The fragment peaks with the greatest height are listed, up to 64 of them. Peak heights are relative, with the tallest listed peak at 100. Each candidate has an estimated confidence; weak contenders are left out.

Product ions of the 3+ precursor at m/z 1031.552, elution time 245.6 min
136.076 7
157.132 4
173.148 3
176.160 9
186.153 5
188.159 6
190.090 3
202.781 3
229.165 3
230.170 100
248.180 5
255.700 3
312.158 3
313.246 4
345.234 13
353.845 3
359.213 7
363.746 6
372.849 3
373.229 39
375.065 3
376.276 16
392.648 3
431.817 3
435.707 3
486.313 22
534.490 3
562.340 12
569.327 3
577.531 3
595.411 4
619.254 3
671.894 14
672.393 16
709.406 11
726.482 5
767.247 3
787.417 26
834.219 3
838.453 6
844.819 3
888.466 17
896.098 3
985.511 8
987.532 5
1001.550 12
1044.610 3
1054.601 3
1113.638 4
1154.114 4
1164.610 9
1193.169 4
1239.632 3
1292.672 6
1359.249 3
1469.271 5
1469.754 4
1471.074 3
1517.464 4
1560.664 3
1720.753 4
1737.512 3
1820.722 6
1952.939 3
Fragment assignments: 376.28 -> y1; 562.34 -> y3; 709.41 -> y4; 838.45 -> y5; 985.51 -> y6; 671.89 -> y7^2+; 373.23 -> b1; 486.31 -> b2; 672.39 -> b3; 787.42 -> b4; 888.47 -> b5; 1001.55 -> b6; 1164.61 -> b7; 1292.67 -> b8; 345.23 -> a1; 136.08 -> imm. Y; 230.17 -> intact tag
Sequence: [TMT6plex]-E[Methyl]LWDTLYQLETDK[TMT6plex]FEFGEK[TMT6plex]
Conf.: 90%
Matched intensity: 65% | Bond coverage: 14 of 18 | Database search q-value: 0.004 | Source protein: Troponin T, fast skeletal muscle (Tnnt3, Q9QZ47) | Protein positions: 216-234 | Species: Mus musculus | Observed mass: 3091.634 Da

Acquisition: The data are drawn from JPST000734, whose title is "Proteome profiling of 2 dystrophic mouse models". Biological source: Mus musculus. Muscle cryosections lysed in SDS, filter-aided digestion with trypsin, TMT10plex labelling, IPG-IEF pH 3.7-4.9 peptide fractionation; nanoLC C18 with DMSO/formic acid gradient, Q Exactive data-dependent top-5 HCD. Recorded for this sample: strain: C57BL/6 background; material: tibialis anterior muscle; health: mixed: healthy and Duchenne muscular dystrophy models; time: 16 weeks of age; multiplexed genotypes: wild type, mdx, mdx52 (3 mice each). Digested with trypsin. Spectra were acquired by HCD fragmentation; the instrument was Q Exactive.